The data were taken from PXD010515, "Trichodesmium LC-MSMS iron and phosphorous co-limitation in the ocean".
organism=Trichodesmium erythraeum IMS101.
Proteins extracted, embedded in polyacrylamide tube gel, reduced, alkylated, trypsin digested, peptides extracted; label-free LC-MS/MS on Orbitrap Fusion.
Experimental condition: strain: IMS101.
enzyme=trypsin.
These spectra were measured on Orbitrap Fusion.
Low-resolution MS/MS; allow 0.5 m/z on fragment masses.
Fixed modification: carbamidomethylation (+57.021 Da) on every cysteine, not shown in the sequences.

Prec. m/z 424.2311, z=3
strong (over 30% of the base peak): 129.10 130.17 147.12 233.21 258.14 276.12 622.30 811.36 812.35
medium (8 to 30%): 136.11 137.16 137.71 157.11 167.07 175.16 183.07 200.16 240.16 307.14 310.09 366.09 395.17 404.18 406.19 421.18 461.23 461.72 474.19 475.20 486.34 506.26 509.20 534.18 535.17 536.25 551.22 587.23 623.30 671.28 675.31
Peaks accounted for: y1 +K = 147.12 | y2 +E = 276.12 | y7 = 811.36 | y7²⁺ = 406.19 | y9²⁺ +AQ = 506.26 | y1-H2O = 129.10 | a2 = 233.21
Peptide call: FIAQGHDLIEK
Estimated probability: 90%
Formula: C58H91N15O17
Error: -0.2 ppm
Explained intensity: 27%
Precursor neutral mass: 1269.671 Da